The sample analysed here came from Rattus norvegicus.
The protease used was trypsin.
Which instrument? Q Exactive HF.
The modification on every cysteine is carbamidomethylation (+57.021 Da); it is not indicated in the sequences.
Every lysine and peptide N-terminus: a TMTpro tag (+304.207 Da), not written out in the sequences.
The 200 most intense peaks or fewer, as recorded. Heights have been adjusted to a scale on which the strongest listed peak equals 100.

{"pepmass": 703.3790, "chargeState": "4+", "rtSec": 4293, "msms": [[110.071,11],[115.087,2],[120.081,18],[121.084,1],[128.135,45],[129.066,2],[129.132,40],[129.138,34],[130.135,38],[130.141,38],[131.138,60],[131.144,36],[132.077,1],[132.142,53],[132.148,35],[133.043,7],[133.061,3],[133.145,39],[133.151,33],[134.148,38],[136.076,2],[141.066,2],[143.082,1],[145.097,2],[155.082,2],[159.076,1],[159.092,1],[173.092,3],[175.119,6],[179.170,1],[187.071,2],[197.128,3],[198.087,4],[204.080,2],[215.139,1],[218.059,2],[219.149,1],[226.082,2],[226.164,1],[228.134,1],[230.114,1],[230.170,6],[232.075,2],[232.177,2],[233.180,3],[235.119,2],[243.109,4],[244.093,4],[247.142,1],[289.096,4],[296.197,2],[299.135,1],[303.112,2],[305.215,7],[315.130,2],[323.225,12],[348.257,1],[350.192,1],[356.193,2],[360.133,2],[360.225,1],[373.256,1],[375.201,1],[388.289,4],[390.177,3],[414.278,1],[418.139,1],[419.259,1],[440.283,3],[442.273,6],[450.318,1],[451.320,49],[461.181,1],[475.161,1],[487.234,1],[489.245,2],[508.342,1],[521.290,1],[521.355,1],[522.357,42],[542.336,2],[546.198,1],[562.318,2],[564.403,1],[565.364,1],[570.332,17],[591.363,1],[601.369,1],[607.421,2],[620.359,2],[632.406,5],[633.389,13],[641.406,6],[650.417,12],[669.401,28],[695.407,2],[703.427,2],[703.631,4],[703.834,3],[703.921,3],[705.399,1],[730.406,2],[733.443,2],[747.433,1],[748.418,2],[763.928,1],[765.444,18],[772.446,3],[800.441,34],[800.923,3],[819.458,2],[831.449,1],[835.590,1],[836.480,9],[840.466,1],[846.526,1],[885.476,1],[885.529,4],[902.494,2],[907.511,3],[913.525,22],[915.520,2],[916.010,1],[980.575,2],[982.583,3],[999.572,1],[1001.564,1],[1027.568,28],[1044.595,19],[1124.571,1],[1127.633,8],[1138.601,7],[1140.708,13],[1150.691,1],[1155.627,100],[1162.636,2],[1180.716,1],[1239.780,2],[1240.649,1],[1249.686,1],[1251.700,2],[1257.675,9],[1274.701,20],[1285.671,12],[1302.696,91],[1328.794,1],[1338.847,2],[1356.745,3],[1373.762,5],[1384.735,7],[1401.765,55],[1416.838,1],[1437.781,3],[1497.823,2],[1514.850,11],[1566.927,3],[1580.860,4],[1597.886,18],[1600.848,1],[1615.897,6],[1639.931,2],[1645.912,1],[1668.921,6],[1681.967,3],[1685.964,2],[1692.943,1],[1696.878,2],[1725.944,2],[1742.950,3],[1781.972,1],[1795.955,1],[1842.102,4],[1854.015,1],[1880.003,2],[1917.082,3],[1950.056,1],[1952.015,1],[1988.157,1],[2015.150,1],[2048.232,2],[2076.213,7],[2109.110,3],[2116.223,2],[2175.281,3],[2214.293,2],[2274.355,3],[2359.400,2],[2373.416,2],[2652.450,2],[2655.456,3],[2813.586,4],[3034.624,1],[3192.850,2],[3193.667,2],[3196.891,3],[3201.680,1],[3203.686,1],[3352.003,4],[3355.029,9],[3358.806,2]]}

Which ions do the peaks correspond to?
- 451.320: y(1) +K
- 226.164: y(1) 2+
- 522.357: y(2) +A
- 650.417: y(3) +Q
- 765.444: y(4) +D
- 836.480: y(5) +A
- 907.511: y(6) +A
- 1124.571: y(8) +GC
- 442.273: b(1) +H
- 570.332: b(2) +Q
- 669.401: b(3) +V
- 800.441: b(4) +M
- 913.525: b(5) +I
- 1027.568: b(6) +N
- 1155.627: b(7) +Q
- 1302.696: b(8) +F
- 1401.765: b(9) +V
- 1514.850: b(10) +L
- 1615.897: b(11) +T
- 632.406: y(3)-H2O
- 633.389: y(3)-NH3
- 747.433: y(4)-H2O
- 748.418: y(4)-NH3
- 819.458: y(5)-NH3
- 1138.601: b(7)-NH3
- 1285.671: b(8)-NH3
- 1384.735: b(9)-NH3
- 1497.823: b(10)-NH3
- 1597.886: b(11)-H2O
- 1668.921: b(12)-H2O
- 1725.944: b(13)-H2O
- 414.278: a(1)
- 542.336: a(2)
- 641.406: a(3)
- 772.446: a(4)
- 885.529: a(5)
- 999.572: a(6)
- 1127.633: a(7)
- 1274.701: a(8)
- 1373.762: a(9)
- 115.087: int. AA-CO
- 129.066: int. AG
- 143.082: int. AA
- 145.097: int. TA-CO
- 155.082: int. TA-H2O
- 159.076: int. AD-CO
- 173.092: int. TA
- 187.071: int. AD
- 197.128: int. LT-H2O
- 204.080: int. CA-CO
- 215.139: int. LT
- 218.059: int. GC
- 228.134: int. QV
- 230.114: int. TAG
- 232.075: int. CA
- 243.109: int. NQ
- 244.093: int. DQ
- 289.096: int. AGC
- 303.112: int. CAA
- 315.130: int. ADQ
- 356.193: int. INQ
- 360.133: int. AGCA
- 360.225: int. FVL
- 375.201: int. QFV
- 390.177: int. NQF
- 418.139: int. CAAD
- 487.234: int. MINQ
- 489.245: int. NQFV
- 110.071: H immonium
- 120.081: F immonium
- 133.043: C(cam) immonium
- 305.215: cleaved tag
- 128.135: tag reporter
- 129.132: tag reporter
- 129.138: tag reporter
- 130.135: tag reporter
- 130.141: tag reporter
- 131.138: tag reporter
- 131.144: tag reporter
- 132.142: tag reporter
- 132.148: tag reporter
- 133.145: tag reporter
- 133.151: tag reporter
- 134.148: tag reporter
- 121.084: F immonium isotope

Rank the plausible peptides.
HQVMINQFVLTAGCAADQAK
Estimated probability: 99%

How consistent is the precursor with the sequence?
Computed m/z 703.3789, giving +0.2 ppm error.